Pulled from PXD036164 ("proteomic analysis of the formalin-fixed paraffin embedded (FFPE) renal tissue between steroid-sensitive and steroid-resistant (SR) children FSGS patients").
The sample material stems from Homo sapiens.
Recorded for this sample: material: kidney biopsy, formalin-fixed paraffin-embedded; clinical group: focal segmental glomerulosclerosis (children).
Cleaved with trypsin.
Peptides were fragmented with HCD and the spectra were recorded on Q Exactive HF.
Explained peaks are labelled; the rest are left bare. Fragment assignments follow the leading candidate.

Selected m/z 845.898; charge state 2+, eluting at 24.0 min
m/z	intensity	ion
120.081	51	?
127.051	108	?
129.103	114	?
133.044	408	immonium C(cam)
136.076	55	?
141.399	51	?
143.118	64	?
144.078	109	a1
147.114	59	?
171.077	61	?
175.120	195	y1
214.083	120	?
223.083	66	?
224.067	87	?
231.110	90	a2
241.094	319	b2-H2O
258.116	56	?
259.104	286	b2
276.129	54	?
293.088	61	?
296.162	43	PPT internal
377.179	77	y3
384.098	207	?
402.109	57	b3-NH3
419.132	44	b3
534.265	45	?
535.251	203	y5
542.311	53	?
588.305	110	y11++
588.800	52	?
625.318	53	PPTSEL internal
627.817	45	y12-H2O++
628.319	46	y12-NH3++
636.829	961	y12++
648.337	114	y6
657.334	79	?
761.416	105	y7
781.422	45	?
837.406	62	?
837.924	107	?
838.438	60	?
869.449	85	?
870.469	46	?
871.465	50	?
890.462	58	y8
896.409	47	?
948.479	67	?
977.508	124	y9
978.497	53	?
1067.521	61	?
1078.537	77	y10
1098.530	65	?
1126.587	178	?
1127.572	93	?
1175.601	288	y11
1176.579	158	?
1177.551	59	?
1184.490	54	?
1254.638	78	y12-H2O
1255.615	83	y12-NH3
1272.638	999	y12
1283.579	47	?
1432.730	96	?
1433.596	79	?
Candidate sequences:
1. (cam)-NSC(cam)PPTSELLGTSDR - 65%